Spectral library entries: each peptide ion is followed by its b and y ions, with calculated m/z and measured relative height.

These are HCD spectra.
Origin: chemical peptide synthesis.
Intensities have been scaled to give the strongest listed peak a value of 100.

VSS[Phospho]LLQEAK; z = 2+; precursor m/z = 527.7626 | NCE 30
<pre>
[147.11,28] y1,
[187.11,45] b2,
[218.15,28] y2,
[294.67,7] y5^2+,
[347.19,24] y3,
[354.11,9] b3,
[475.25,66] y4,
[588.34,100] y5,
[701.42,37] y6,
[708.33,5] b6,
[868.42,52] y7,
[955.45,53] y8
</pre>

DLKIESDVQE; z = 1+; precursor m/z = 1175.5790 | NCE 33
<pre>
[229.12,13] b2,
[276.12,14] y2,
[357.21,39] b3,
[470.30,100] b4,
[599.34,58] b5,
[686.37,22] b6,
[801.40,36] b7,
[900.47,19] b8,
[947.47,15] y8
</pre>

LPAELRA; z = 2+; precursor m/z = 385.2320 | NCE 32
<pre>
[211.14,3] b2,
[246.16,2] y2,
[328.69,72] y6^2+,
[359.24,26] y3,
[411.22,2] b4,
[488.28,43] y4,
[559.32,100] y5,
[656.37,44] y6
</pre>

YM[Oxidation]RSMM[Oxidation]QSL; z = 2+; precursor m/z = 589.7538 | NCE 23
<pre>
[132.10,5] y1,
[219.13,32] y2,
[311.11,4] b2,
[347.19,9] y3,
[416.66,8] b6^2+,
[467.21,11] b3,
[480.69,44] b7^2+,
[494.23,7] y4,
[524.21,100] b8^2+,
[554.24,2] b4,
[625.27,2] y5,
[685.28,15] b5,
[832.32,29] b6,
[868.40,15] y7,
[960.37,41] b7,
[1015.44,4] y8,
[1047.41,7] b8
</pre>

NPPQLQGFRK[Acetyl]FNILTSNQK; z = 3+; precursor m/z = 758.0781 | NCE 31
<pre>
[147.11,9] y1,
[212.10,8] b2,
[275.17,5] y2,
[309.16,2] b3,
[389.21,7] y3,
[476.25,9] y4,
[577.29,17] y5,
[678.36,9] b6,
[690.38,16] y6,
[695.89,3] y11^2+,
[735.39,3] b12^2+,
[769.43,2] y12^2+,
[791.93,2] b13^2+,
[797.94,28] y13^2+,
[803.46,5] y7,
[861.97,21] y14^2+,
[917.51,7] y8,
[918.51,33] y15^2+,
[942.51,4] b16^2+,
[982.54,21] y16^2+,
[1031.07,100] y17^2+,
[1064.57,2] y9
</pre>

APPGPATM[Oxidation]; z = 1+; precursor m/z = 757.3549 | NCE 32
<pre>
[169.10,7] b2,
[267.10,4] y2,
[323.17,8] b4,
[435.19,7] y4,
[491.26,6] b6,
[492.21,15] y5,
[589.27,100] y6,
[686.32,6] y7
</pre>

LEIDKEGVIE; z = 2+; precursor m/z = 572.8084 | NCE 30
<pre>
[148.06,69] y1,
[243.13,100] b2,
[261.14,41] y2,
[356.22,4] b3,
[442.74,4] b8^2+,
[451.75,3] y8^2+,
[471.24,3] b4,
[546.28,4] y5,
[599.34,4] b5,
[674.37,9] y6,
[728.38,6] b6,
[785.40,7] b7,
[789.40,31] y7,
[884.47,54] b8,
[902.48,71] y8,
[997.56,11] b9,
[1031.53,14] y9
</pre>

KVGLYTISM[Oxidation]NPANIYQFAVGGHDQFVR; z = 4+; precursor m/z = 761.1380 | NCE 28
<pre>
[175.12,12] y1,
[228.17,1] b2,
[274.19,1] y2,
[285.19,1] b3,
[398.28,5] b4,
[401.20,3] y6^2+,
[421.26,3] y3,
[429.71,3] y7^2+,
[431.76,1] b8^2+,
[458.23,8] y8^2+,
[507.76,7] y9^2+,
[543.28,9] y10^2+,
[549.31,12] y4,
[561.34,9] b5,
[562.29,7] b10^2+,
[610.82,4] b11^2+,
[616.81,18] y11^2+,
[640.32,16] y17^3+,
[646.34,3] b12^2+,
[662.39,14] b6,
[664.34,8] y5,
[680.84,12] y12^2+,
[703.36,4] b13^2+,
[759.90,5] b14^2+,
[762.37,100] y13^2+,
[775.47,20] b7,
[801.40,7] y6,
[818.92,14] y14^2+,
[841.43,1] b15^2+,
[858.42,12] y7,
[862.50,7] b8,
[874.43,1] b24^3+,
[875.94,24] y15^2+,
[905.46,4] b16^2+,
[911.46,12] y16^2+,
[915.44,49] y8,
[959.98,27] y17^2+,
[1009.54,9] b9,
[1014.51,20] y9,
[1017.00,4] y18^2+,
[1085.55,19] y10,
[1090.52,1] y19^2+,
[1123.58,23] b10,
[1134.04,1] y20^2+,
[1232.62,16] y11,
[1360.68,7] y12,
[1523.74,5] y13
</pre>

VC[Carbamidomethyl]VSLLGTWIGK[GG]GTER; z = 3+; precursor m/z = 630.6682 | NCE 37
<pre>
[175.12,13] y1,
[260.11,36] b2,
[304.16,3] y2,
[352.69,2] y5^2+,
[359.17,4] b3,
[381.20,2] y6^2+,
[405.21,2] y3,
[437.74,3] y7^2+,
[446.21,2] b4,
[462.23,21] y4,
[530.78,3] y8^2+,
[559.29,1] b5,
[609.81,2] y10^2+,
[666.36,2] y11^2+,
[672.37,2] b6,
[704.37,13] y5,
[743.40,2] b13^2+,
[761.39,100] y6,
[874.47,42] y7,
[1060.55,20] y8,
[1161.60,10] y9,
[1218.62,29] y10,
[1331.71,8] y11,
[1531.82,3] y13
</pre>

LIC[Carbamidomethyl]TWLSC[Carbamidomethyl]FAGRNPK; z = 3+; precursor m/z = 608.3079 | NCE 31
<pre>
[147.11,2] y1,
[227.18,14] b2,
[244.17,7] y2,
[358.21,2] y3,
[387.21,4] b3,
[475.24,2] y8^2+,
[514.31,1] y4,
[518.75,9] y9^2+,
[571.33,5] y5,
[575.30,12] y10^2+,
[642.37,5] y6,
[668.33,24] y11^2+,
[718.86,30] y12^2+,
[789.44,5] y7,
[798.87,100] y13^2+,
[855.42,11] y14^2+,
[949.47,4] y8,
[1036.50,14] y9,
[1149.58,5] y10,
[1335.66,2] y11
</pre>

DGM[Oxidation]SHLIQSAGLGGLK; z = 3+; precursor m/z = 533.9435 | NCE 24
<pre>
[147.11,3] y1,
[173.06,5] b2,
[244.17,1] y5^2+,
[260.20,1] y2,
[308.19,5] y7^2+,
[317.22,2] y3,
[320.09,5] b3,
[329.14,8] b6^2+,
[351.71,10] y8^2+,
[374.24,21] y4,
[385.68,19] b7^2+,
[415.74,17] y9^2+,
[449.71,54] b8^2+,
[472.28,3] y10^2+,
[487.32,9] y5,
[493.22,25] b9^2+,
[528.74,10] b10^2+,
[544.18,7] b5,
[544.35,100] y6,
[557.25,6] b11^2+,
[597.35,2] y12^2+,
[613.80,2] b12^2+,
[615.38,36] y7,
[640.87,10] y13^2+,
[657.27,25] b6,
[702.41,96] y8,
[714.39,11] y14^2+,
[742.90,14] y15^2+,
[770.35,41] b7,
[830.47,26] y9,
[898.41,8] b8,
[943.56,1] y10,
[985.44,2] b9,
[1113.50,2] b11
</pre>

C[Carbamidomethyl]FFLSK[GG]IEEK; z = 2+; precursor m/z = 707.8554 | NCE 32
<pre>
[147.11,11] y1,
[276.16,13] y2,
[308.11,83] b2,
[405.20,14] y3,
[455.17,67] b3,
[518.28,21] y4,
[554.31,6] y8^2+,
[568.26,4] b4,
[627.84,2] y9^2+,
[760.42,19] y5,
[847.45,94] y6,
[960.54,66] y7,
[1010.51,2] b7,
[1107.60,100] y8,
[1254.67,8] y9
</pre>